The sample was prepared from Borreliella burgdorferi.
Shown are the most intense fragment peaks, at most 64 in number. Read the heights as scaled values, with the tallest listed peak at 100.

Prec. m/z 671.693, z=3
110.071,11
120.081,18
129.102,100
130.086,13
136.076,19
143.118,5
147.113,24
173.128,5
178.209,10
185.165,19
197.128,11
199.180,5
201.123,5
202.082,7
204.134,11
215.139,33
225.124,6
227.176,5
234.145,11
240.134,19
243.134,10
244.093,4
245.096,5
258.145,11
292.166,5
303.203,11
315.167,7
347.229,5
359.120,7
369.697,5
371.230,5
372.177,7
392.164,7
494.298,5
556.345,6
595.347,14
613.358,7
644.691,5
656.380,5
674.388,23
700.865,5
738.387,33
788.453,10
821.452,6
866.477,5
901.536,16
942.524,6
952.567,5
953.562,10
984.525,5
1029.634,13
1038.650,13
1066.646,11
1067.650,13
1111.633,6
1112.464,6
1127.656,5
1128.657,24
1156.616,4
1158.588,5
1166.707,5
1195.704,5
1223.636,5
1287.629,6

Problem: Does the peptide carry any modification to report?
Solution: Yes, modified as follows: oxidation on M12.

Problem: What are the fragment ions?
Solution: 147.113 y1 +K; 234.145 y2 +S; 347.229 y3 +L; 494.298 y4 +F; 738.387 y6 +PM(ox); 369.697 y6^2+; 866.477 y7 +K; 1158.588 y9 +EY; 1287.629 y10 +E; 700.865 y11^2+ +I; 821.452 y13^2+ +KI; 942.524 y15^2+ +LE; 243.134 b2 +EL; 372.177 b3 +E; 613.358 b5 +KI; 984.525 b8 +IEE; 129.102 y1-H2O; 130.086 y1-NH3; 674.388 y6-CH4SO; 1223.636 y10-CH4SO; 225.124 b2-H2O; 595.347 b5-H2O; 215.139 a2; 371.230 int. LEK; 392.164 int. PM(ox)F; 120.081 imm. F; 136.076 imm. Y

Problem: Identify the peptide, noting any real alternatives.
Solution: ELEKIIEEYKPM(ox)FLSK (0.99)

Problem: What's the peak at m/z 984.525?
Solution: The m/z 984.525 peak is b8, meaning the first 8 residues (ELEKIIEE), charge 1+.